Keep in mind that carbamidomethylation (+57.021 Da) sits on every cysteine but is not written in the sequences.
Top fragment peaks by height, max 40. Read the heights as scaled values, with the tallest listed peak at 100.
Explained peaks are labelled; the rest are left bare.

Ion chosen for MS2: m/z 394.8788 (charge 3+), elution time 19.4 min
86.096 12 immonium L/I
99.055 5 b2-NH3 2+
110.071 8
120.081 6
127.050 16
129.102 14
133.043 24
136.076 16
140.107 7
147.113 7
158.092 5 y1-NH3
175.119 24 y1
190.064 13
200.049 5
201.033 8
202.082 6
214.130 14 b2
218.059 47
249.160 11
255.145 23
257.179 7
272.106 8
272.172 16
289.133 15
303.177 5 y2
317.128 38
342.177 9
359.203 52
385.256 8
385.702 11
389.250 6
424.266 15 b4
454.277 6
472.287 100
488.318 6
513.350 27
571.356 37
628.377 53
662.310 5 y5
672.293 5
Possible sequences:
#1 RGPLPTEEQR [90%]
Modified residues: none
Chemical formula: C49H83N17O17
Backbone bonds with an ion: 5 of 9
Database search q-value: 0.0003
Source protein: Plectin (PLEC, Q15149)
Location: 129-138
Organism: Homo sapiens
Precursor neutral mass: 1181.615 Da
Order taken from the database: R1-G2, P3-L4, T6-E8

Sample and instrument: The study covers Escherichia coli and Homo sapiens. Conditions of this sample: strain: A549; material: cells; treatment: 4% formaldehyde fixation; dose: 1 mM labeling reagent; time: 30 min labeling; medium: Ham's F-12K with 10% FBS. Proteolysis: trypsin. Instrument used: Orbitrap Eclipse. Fragmentation used: HCD.